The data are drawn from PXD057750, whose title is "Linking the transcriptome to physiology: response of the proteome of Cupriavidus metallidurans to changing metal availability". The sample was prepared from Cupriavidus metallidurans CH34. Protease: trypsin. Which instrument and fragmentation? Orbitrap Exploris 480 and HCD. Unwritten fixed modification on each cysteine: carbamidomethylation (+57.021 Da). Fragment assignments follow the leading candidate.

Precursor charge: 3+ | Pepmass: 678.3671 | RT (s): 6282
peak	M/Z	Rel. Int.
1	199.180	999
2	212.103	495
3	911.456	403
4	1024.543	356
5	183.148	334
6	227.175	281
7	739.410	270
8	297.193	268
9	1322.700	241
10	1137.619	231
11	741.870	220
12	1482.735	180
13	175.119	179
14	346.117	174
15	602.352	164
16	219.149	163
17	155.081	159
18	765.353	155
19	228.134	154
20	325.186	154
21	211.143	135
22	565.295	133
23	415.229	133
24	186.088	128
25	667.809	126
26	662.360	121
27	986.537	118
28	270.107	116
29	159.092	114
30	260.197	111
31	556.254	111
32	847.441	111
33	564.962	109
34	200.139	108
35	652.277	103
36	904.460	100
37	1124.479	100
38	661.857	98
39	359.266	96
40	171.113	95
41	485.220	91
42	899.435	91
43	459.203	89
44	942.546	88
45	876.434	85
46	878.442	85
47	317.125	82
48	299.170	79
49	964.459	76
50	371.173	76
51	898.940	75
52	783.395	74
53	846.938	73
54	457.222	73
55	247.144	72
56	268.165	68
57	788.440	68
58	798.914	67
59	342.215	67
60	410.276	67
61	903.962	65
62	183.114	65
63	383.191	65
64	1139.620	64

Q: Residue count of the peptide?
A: Length: 20 residues.

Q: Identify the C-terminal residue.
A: The residue is lysine (K).

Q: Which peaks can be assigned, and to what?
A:
mz,ion
260.197,y2 +LK
359.266,y3 +V
602.352,y6 +GAD
739.410,y7 +H
911.456,y9 +GD
1024.543,y10 +L
1137.619,y11 +I
1322.700,y13 +GQ
661.857,y13^2+
1482.735,y14 +C
741.870,y14^2+
846.938,y16^2+ +PL
903.962,y18^2+ +GG
227.175,b2 +IL
199.180,a2
155.081,int(GP)
171.113,int(LG)
183.148,int(PL-CO)
186.088,int(GQ)
211.143,int(PL)
212.103,int(GGP)
228.134,int(LGG)
268.165,int(GPL)
299.170,int(GQI)
325.186,int(LGGP)
346.117,int(CGQ)
371.173,int(PLC)
459.203,int(LCGQ)
556.254,int(PLCGQ)
662.360,y13^2+ isotope
847.441,y16^2+ isotope
904.460,y18^2+ isotope

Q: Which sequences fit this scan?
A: ILGGPLCGQILGDHGADVLK, 99%

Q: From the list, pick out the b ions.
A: b2.

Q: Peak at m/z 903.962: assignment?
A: You are looking at y18^2+ at m/z 903.962, which corresponds to the last 18 residues (GGPLCGQILGDHGADVLK), charge 2+.